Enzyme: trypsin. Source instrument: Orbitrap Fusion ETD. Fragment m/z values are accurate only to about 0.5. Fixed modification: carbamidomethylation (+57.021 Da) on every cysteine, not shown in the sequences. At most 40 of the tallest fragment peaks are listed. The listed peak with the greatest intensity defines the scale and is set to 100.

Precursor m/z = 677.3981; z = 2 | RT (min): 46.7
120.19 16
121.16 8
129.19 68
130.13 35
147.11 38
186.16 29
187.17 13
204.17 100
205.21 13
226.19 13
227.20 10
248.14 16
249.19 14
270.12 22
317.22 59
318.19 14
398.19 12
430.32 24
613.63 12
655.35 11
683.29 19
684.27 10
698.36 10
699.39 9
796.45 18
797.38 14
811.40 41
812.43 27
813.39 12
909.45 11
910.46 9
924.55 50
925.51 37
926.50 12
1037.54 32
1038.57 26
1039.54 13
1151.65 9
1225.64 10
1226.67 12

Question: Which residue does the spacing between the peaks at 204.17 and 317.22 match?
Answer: Between the peaks lies a gap of 113.05, matching leucine or isoleucine (L/I), for which the residue mass is 113.08.

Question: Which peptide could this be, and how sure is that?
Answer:
1. KPGDWGGIIILGK (0.99)

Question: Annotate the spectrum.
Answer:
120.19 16 unassigned
121.16 8 unassigned
129.19 68 y1-H2O
130.13 35 unassigned
147.11 38 y1
186.16 29 y2-H2O
187.17 13 unassigned
204.17 100 y2
205.21 13 unassigned
226.19 13 b2
227.20 10 unassigned
248.14 16 unassigned
249.19 14 unassigned
270.12 22 unassigned
317.22 59 y3
318.19 14 unassigned
398.19 12 b4
430.32 24 y4
613.63 12 y12^2+
655.35 11 unassigned
683.29 19 unassigned
684.27 10 unassigned
698.36 10 b7
699.39 9 unassigned
796.45 18 unassigned
797.38 14 unassigned
811.40 41 b8
812.43 27 b8 13C
813.39 12 unassigned
909.45 11 unassigned
910.46 9 unassigned
924.55 50 b9
925.51 37 b9 13C
926.50 12 unassigned
1037.54 32 b10
1038.57 26 b10 13C
1039.54 13 unassigned
1151.65 9 unassigned
1225.64 10 y12
1226.67 12 unassigned

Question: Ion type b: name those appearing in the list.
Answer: b2, b4, b7, b8, b9 and b10.

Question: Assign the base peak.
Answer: The ion y2 accounts for m/z 204.17: the last 2 residues (GK), charge 1+.